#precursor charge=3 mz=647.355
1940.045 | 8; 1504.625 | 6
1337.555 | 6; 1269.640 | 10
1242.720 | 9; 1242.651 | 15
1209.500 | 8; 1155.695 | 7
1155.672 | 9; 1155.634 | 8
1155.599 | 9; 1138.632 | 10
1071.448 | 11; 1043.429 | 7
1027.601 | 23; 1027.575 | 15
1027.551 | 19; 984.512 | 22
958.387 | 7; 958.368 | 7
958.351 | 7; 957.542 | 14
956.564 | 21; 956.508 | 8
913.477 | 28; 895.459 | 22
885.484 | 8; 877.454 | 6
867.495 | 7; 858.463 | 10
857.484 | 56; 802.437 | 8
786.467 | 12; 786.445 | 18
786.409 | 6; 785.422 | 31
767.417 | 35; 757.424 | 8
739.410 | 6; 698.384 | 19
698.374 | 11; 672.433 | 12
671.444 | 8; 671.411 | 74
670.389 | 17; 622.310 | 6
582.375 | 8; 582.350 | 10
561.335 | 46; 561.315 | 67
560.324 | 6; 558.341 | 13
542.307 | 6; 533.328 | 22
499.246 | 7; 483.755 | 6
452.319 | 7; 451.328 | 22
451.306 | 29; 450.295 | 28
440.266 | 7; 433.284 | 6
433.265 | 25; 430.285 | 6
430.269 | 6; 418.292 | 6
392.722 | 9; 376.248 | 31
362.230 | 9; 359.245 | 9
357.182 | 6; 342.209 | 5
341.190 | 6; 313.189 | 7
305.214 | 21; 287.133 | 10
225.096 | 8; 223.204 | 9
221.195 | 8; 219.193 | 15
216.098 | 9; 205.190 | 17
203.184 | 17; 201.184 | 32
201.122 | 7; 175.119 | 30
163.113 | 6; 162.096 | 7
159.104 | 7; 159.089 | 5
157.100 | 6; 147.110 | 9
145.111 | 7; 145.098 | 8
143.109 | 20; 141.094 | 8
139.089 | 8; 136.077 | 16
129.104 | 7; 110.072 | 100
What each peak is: 110.072 [immonium H] | 175.119 [y_1+] | 216.098 [internal SQ] | 225.096 [internal HS] | 287.133 [internal SQA] | 305.214 [whole tag] | 313.189 [internal LQA] | 341.190 [b_4-NH3++] | 342.209 [y_3-NH3+] | 359.245 [y_3+] | 376.248 [b_1+] | 430.285 [y_4+] | 433.265 [b_2+] | 483.755 [b_7-H2O++] | 533.328 [a_3+] | 558.341 [y_5+] | 561.335 [b_3+] | 670.389 [a_4+] | 671.411 [y_6+] | 698.384 [b_4+] | 757.424 [a_5+] | 767.417 [b_5-H2O+] | 785.422 [b_5+] | 786.445 [y_7+] | 857.484 [y_8+] | 885.484 [a_6+] | 895.459 [b_6-H2O+] | 913.477 [b_6+] | 956.564 [y_9+] | 984.512 [b_7+] | 1027.601 [y_10+] | 1138.632 [y_11-NH3+] | 1155.634 [y_11+] | 1269.640 [b_10+]
Call: (itraq8)-AGQHSQAVADLQAALR (99%)
Molecular formula: C75[13C]7H138N27[15N]O26
Monoisotopic mass: 1939.0542 Da
Taxon: Felis catus

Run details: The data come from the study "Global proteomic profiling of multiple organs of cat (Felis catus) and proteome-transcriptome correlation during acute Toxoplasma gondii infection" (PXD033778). Sample origin: Felis catus. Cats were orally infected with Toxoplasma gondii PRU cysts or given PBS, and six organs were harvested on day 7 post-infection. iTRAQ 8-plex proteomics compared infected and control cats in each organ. Sample details: time: 7 days post-infection. Digestion enzyme: trypsin. The experiment used TripleTOF 5600 as its mass spectrometer.